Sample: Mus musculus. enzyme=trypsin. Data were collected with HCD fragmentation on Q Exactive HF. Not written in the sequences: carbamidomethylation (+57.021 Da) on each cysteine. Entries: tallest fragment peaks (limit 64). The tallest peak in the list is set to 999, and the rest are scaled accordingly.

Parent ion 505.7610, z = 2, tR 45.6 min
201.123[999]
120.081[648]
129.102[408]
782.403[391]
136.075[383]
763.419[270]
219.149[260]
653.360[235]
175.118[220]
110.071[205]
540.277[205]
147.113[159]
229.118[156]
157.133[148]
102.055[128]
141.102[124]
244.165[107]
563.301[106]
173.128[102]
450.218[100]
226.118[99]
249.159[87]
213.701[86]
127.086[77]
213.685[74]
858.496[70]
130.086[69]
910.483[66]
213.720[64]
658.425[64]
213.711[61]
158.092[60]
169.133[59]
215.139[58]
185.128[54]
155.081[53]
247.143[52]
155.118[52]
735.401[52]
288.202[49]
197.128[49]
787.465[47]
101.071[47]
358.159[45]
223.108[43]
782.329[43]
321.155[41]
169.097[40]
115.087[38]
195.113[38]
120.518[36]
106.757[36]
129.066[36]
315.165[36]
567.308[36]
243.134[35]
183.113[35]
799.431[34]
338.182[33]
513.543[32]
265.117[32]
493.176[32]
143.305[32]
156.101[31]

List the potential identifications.
DIEITTYR
Est. probability: 98%
Competing matches: none

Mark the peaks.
{"immonium E": 102.06, "immonium Y": 136.08, "y1-NH3": 158.09, "y1": 175.12, "a2": 201.12, "b2": 229.12, "y2-NH3": 321.16, "y2": 338.18, "b3": 358.16, "y4": 540.28, "y5": 653.36, "y6": 782.40}